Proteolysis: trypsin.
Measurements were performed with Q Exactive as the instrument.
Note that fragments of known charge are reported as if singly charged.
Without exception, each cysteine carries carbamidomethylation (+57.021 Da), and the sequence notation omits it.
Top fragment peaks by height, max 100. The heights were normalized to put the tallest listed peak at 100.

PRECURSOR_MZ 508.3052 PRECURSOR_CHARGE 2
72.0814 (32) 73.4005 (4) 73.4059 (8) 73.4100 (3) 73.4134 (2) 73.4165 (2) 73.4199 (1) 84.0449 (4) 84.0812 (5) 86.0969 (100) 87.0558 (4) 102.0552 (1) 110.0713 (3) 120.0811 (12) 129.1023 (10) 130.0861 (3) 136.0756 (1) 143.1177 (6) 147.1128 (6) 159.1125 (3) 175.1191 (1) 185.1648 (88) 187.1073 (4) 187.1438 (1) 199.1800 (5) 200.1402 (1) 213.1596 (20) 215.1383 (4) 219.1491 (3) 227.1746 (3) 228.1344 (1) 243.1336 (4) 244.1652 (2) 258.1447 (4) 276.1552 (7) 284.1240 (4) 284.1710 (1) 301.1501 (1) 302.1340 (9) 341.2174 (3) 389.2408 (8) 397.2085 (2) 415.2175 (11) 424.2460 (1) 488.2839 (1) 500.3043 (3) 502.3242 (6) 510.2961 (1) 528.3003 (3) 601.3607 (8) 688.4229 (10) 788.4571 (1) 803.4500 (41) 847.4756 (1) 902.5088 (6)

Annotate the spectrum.
147.1128	y1 +K
276.1552	y2 +E
389.2408	y3 +L
502.3242	y4 +L
688.4229	y6 +SV
803.4500	y7 +D
213.1596	b2 +LV
415.2175	b4 +DS
129.1023	y1-H2O
130.0861	y1-NH3
258.1447	y2-H2O
397.2085	b4-H2O
185.1648	a2
159.1125	int SV-CO
187.1073	int SV
199.1800	int LL-CO
215.1383	int LE-CO
227.1746	int LL
243.1336	int LE
284.1240	int VDS-H2O
302.1340	int VDS
72.0814	immonium V
84.0449	immonium E-H2O
84.0812	immonium K-NH3
86.0969	immonium L/I
102.0552	immonium E

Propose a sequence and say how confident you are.
LVDSVLLEK [firm, 99%]

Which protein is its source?
Purple acid phosphatase C-terminal domain-containing protein (NEMVEDRAFT_v1g224141, A7T9E6), residues 114 to 122.